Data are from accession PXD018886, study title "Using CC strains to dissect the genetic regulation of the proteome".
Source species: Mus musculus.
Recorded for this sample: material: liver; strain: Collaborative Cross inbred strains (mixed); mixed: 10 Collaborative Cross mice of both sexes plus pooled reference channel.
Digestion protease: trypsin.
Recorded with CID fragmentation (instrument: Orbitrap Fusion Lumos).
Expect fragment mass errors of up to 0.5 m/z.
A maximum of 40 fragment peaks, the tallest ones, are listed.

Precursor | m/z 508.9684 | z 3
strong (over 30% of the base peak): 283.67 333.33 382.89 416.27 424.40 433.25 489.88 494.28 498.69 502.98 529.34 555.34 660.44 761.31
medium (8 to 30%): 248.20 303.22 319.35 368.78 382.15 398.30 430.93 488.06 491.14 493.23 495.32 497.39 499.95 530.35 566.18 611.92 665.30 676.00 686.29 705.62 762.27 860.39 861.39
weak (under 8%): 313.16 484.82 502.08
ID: [+229.1629]-GHAAVVTMLLQR - high
Modified residues: a TMT 6/10/11-plex tag on the N-terminus; Formula: C64[13C]4H118N19[15N]O17S; Monoisotopic mass: 1523.8809 Da; Precursor mass error: +1.6 ppm; Bonds covered: 9 of 11; Protein match: 60 kDa lysophospholipase (Aspg, A0JNU3); Protein positions: 442-453; Precursor neutral mass: 1523.883 Da
Peak labels: 303.22 y2 +QR | 416.27 y3 +L | 529.34 y4 +L | 660.44 y5 +M | 761.31 y6 +T | 860.39 y7 +V | 430.93 y7(2+) | 248.20 b3(2+) +[+229.1629]-GHA | 566.18 b4 +A | 283.67 b4(2+) | 665.30 b5 +V | 333.33 b5(2+) | 382.89 b6(2+) +V | 433.25 b7(2+) +T | 498.69 b8(2+) +M | 555.34 b9(2+) +L | 611.92 b10(2+) +L | 676.00 b11(2+) +Q | 398.30 y3-H2O | 489.88 b8-H2O(2+) | 424.40 b2 or b7-H2O(2+) | 502.98 p-H2O(3+) | 530.35 y4 isotope | 762.27 y6 isotope | 861.39 y7 isotope